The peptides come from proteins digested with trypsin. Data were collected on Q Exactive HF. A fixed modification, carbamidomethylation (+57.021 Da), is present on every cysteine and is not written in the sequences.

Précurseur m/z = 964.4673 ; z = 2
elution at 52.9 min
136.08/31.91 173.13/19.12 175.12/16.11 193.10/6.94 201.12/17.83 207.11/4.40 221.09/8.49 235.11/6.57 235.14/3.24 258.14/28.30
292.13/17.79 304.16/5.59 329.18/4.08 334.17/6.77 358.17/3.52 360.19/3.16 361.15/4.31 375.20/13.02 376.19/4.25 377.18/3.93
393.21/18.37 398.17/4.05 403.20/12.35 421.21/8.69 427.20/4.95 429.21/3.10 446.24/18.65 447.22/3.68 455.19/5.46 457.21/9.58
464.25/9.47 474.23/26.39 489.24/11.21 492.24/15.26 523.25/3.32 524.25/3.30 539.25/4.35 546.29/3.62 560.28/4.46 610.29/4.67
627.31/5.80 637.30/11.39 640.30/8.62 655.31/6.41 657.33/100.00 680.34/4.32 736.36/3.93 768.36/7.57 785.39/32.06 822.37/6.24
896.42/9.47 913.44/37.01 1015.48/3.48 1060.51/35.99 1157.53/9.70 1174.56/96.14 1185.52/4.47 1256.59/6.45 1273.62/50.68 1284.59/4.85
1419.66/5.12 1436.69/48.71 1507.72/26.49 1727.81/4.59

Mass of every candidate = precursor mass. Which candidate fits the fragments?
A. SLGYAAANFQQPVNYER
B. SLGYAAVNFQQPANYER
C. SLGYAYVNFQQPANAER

Answer: C, SLGYAYVNFQQPANAER.

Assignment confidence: very high, 99%
Fragment assignments: {"136.08": "immonium Y", "173.13": "a2", "175.12": "y1", "193.10": "int GY-CO", "201.12": "b2", "207.11": "int YA-CO", "221.09": "int GY", "235.11": "int YA", "258.14": "b3", "292.13": "int GYA", "304.16": "y2", "334.17": "int LGY", "358.17": "y3-NH3", "375.20": "y3", "377.18": "int YVN", "393.21": "a4", "398.17": "int YAY", "403.20": "b4-H2O", "421.21": "b4", "455.19": "int GYAY", "464.25": "a5", "474.23": "b5-H2O", "489.24": "y4", "492.24": "b5", "524.25": "int YVNF", "560.28": "y5", "627.31": "a6", "637.30": "b6-H2O", "640.30": "y6-NH3", "655.31": "b6", "657.33": "y6", "736.36": "b7-H2O", "768.36": "y7-NH3", "785.39": "y7", "896.42": "y8-NH3", "913.44": "y8", "1015.48": "b9", "1060.51": "y9", "1157.53": "y10-NH3", "1174.56": "y10", "1256.59": "y11-NH3", "1273.62": "y11", "1419.66": "y12-NH3", "1436.69": "y12", "1507.72": "y13", "1727.81": "y15"}